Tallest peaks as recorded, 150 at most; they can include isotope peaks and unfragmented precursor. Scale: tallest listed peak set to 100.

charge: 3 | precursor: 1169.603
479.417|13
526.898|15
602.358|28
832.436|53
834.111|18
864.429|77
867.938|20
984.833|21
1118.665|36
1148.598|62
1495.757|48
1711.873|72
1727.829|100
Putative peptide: MNPLVSLLHLYDVVNAPGVTADVSHM[+15.9949]DTGAVVR (low)
Neutral mass: 3505.787 Da
What each peak is:
y6+	602.358
y8+	864.429
y17+	1727.829

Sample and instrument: In terms of species, the sample is from Arabidopsis thaliana. Sample details: strain: Col-0; time: 2.5 weeks growth; medium: soil, 16 hour photoperiod. Digestion enzyme: trypsin. Acquisition was done on Q Exactive.